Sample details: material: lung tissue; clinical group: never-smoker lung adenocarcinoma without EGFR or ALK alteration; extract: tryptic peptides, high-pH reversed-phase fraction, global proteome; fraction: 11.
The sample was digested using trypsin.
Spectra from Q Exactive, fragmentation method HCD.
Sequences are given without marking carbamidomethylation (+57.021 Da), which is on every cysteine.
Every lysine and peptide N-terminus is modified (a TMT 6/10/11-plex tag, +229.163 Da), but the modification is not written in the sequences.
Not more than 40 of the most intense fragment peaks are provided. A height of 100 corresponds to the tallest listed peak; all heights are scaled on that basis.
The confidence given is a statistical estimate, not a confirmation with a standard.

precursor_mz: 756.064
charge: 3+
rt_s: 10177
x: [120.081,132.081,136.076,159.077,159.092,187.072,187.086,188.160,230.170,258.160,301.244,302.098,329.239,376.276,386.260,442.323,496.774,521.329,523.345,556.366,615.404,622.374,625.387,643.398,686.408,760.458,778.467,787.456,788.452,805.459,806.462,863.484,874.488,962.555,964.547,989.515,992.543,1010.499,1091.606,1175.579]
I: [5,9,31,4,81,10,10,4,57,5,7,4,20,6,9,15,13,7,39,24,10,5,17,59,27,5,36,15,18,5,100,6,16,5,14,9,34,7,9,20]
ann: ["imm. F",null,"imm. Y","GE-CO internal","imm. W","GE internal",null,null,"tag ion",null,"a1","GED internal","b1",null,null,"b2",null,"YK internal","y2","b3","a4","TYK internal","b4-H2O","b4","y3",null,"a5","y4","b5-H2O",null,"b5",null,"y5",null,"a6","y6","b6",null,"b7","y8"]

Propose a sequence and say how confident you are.
VLNSYWVGEDSTYKF
Chance of being right: 0.99
Competing matches: -

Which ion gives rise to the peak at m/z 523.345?
At m/z 523.345: y2, corresponding to the last 2 residues (KF), charge 1+.